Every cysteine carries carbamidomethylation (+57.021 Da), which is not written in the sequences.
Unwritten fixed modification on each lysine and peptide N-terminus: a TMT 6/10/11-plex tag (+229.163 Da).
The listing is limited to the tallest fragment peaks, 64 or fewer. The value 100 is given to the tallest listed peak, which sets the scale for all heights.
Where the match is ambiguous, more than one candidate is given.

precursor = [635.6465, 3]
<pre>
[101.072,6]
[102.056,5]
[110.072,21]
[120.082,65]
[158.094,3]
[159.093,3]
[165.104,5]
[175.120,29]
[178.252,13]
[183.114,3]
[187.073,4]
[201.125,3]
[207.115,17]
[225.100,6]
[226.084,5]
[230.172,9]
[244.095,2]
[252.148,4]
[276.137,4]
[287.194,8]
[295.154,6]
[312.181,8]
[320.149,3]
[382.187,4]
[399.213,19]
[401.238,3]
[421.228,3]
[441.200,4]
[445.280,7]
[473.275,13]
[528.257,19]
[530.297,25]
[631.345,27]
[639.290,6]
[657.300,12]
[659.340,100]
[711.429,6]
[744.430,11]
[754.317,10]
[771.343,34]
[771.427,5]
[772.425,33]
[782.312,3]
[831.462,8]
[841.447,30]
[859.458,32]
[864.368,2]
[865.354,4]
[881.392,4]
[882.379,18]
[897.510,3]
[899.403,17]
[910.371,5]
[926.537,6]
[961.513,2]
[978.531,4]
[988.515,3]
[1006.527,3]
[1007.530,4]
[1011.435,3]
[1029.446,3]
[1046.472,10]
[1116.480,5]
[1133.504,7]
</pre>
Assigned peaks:
| m/z | ion |
|---|---|
| 101.072 | imm Q |
| 102.056 | imm E |
| 110.072 | imm H |
| 120.082 | imm F |
| 158.094 | y1-NH3 |
| 159.093 | imm W |
| 175.120 | y1 |
| 183.114 | internal LS-H2O |
| 187.073 | internal GE |
| 201.125 | internal LS |
| 225.100 | internal SH |
| 226.084 | internal NE-H2O |
| 230.172 | whole tag |
| 244.095 | internal NE |
| 276.137 | internal FQ |
| 287.194 | b1 |
| 295.154 | y2-NH3 |
| 312.181 | y2 |
| 320.149 | y5-H2O²⁺ |
| 382.187 | y3-NH3 |
| 399.213 | y3 |
| 441.200 | y7-H2O²⁺ |
| 445.280 | a2 |
| 473.275 | b2 |
| 528.257 | y4 |
| 530.297 | b3 |
| 631.345 | a4 |
| 639.290 | y5-H2O |
| 657.300 | y5 |
| 659.340 | b4 |
| 744.430 | a5 |
| 754.317 | y6-NH3 |
| 771.343 | y6 |
| 772.425 | b5 |
| 831.462 | a6 |
| 841.447 | b6-H2O |
| 859.458 | b6 |
| 881.392 | y7-H2O |
| 882.379 | y7-NH3 |
| 899.403 | y7 |
| 978.531 | a7 |
| 988.515 | b7-H2O |
| 1006.527 | b7 |
| 1007.530 | b7 13C |
| 1029.446 | y8-NH3 |
| 1046.472 | y8 |
| 1116.480 | y9-NH3 |
| 1133.504 | y9 |
Match: GWGELSFQNEESHR
Posterior probability: 0.99
Runners-up: none found
PTMs: only the fixed ones
Calculated monoisotopic mass: 1903.9016 Da
Precursor mass error: +8.4 ppm
Matched intensity: 89%
Bonds covered: 13 of 13
Species: Desulfitobacterium hafniense
Observed mass: 1903.918 Da
Stretches of unproven order: none

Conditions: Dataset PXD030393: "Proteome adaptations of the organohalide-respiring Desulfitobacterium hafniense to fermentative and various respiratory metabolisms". The sample analysed here came from Desulfitobacterium hafniense DCB-2. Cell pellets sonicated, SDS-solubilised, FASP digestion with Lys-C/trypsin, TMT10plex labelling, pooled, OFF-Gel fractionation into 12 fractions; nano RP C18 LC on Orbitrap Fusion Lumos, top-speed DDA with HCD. Sample details: strain: DCB-2; material: cells; extract: OFF-Gel peptide fraction; fraction: 03. Digestion was done with trypsin. Precursors were fragmented using HCD; instrument: Orbitrap Fusion Lumos.